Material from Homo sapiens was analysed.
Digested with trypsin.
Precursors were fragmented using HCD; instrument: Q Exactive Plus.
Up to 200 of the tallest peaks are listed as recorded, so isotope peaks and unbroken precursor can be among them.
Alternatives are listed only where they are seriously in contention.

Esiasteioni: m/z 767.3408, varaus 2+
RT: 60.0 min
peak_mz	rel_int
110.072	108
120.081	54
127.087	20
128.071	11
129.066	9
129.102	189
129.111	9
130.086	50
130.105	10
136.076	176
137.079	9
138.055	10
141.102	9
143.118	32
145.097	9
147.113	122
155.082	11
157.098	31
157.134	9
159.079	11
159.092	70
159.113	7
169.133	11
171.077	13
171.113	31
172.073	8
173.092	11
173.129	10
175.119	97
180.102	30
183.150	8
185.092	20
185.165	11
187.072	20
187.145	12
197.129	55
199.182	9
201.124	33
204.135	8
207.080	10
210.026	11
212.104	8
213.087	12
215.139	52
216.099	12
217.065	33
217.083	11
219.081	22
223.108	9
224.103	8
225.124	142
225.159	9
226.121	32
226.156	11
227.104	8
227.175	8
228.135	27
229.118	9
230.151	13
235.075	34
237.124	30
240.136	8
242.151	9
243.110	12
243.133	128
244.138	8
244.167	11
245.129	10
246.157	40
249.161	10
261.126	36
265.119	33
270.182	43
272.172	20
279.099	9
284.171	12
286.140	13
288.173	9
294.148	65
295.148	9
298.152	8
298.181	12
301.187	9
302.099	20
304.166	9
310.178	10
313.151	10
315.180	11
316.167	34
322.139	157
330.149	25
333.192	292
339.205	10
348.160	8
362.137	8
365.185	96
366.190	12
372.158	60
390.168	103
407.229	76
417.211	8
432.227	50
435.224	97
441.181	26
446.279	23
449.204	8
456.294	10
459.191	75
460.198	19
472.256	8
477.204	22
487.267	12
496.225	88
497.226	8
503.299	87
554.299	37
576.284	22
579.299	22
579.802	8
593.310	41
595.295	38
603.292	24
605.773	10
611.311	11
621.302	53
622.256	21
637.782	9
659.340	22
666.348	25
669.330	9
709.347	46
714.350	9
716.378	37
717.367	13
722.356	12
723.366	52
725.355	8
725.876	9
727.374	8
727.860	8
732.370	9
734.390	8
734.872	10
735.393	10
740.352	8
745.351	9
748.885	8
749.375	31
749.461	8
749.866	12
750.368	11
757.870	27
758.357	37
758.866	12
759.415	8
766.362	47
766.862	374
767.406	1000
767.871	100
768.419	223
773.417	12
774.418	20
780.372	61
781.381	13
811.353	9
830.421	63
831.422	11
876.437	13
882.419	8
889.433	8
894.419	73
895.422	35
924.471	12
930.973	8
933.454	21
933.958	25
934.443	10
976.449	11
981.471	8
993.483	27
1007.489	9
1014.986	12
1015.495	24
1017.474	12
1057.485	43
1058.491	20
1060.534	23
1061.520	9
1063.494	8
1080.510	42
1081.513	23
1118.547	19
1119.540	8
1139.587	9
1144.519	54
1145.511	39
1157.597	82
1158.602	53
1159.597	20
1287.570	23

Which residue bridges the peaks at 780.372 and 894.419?
Measured gap 114.047 versus residue mass 114.043: a match to asparagine (N).

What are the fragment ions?
147.113	y1 +K
294.148	y2 +M[Oxidation]
365.185	y3 +A
496.225	y4 +M
595.295	y5 +V
780.372	y8 +GGA
894.419	y9 +N
1057.485	y10 +Y
1144.519	y11 +S
243.133	b2 +[Acetyl]-SI
390.168	b3 +M[Oxidation]
477.204	b4 +S
129.102	y1-H2O
130.086	y1-NH3
230.151	y2-CH4SO
301.187	y3-CH4SO
348.160	y3-NH3
432.227	y4-CH4SO
716.378	y8-CH4SO
830.421	y9-CH4SO
993.483	y10-CH4SO
1080.510	y11-CH4SO
225.124	b2-H2O
372.158	b3-H2O
459.191	b4-H2O
622.256	b5-H2O
215.139	a2
449.204	a4
228.135	GAV internal
136.076	immonium Y
130.105	y1-H2O isotope
137.079	immonium Y isotope
244.138	b2 isotope
295.148	y2 isotope
366.190	y3 isotope
460.198	b4-H2O isotope
497.226	y4 isotope
781.381	y8 isotope
831.422	y9-CH4SO isotope
895.422	y9 isotope
1058.491	y10 isotope
1081.513	y11-CH4SO isotope

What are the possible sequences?
[Acetyl]-SIM[Oxidation]SYNGGAVMAM[Oxidation]K (confidence 99%)

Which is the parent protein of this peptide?
Proteasome subunit beta type-3 (PSMB3, P49720), residues 2 to 15.

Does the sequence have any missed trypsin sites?
Zero missed sites.